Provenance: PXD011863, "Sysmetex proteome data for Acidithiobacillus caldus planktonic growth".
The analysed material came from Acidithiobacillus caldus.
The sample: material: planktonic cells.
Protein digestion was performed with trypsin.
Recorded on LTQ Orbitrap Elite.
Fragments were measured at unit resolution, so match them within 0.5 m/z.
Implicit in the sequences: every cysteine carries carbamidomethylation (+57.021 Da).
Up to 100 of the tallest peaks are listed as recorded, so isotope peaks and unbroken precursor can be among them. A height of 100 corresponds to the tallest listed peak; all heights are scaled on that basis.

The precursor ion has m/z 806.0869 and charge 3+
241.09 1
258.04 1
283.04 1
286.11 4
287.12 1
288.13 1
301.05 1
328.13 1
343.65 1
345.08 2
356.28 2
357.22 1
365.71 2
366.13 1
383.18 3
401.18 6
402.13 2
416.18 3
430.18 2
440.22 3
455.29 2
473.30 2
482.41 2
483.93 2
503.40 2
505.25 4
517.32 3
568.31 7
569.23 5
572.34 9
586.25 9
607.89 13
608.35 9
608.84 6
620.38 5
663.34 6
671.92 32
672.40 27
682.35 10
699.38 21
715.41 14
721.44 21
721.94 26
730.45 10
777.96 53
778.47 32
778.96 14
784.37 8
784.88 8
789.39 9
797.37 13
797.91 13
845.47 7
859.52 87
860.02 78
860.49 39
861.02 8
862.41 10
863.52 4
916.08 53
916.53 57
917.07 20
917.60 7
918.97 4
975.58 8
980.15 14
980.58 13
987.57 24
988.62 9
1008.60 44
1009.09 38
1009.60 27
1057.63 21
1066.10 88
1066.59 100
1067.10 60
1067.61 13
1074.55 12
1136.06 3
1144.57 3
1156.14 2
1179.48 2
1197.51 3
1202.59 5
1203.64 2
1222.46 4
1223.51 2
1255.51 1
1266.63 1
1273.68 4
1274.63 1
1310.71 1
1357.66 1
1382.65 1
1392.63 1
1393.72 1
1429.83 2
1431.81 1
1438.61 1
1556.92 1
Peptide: DGLDGQLYLVQARPETVASQQK (very high, 99%)
PTMs: none; Chemical formula: C104H170N30O36; Calculated mass: 2415.2394 Da; Error: -0.2 ppm; Matched intensity: 44%; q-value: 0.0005; Observed mass: 2415.239 Da
Peak annotations: b3 at 286.11 | b4-H2O at 383.18 | b4 at 401.18 | b4 iso1 at 402.13 | b5-H2O at 440.22 | b6-H2O at 568.31 | y10 2+ at 572.34 | b6 at 586.25 | y11 2+ at 607.89 | y12 2+ at 671.92 | b7-NH3 at 682.35 | b7 at 699.38 | b13 2+ at 715.41 | y13 2+ at 721.44 | y14 2+ at 777.96 | b8-NH3 at 845.47 | y15 2+ at 859.52 | b8 at 862.41 | b8 iso1 at 863.52 | y16 2+ at 916.08 | b9 at 975.58 | y17 2+ at 980.15 | y9 at 987.57 | y9 iso1 at 988.62 | y18 2+ at 1008.60 | y19 2+ at 1066.10 | b10 at 1074.55 | b11 at 1202.59 | b11 iso1 at 1203.64 | b12 at 1273.68 | b12 iso1 at 1274.63 | b13 at 1429.83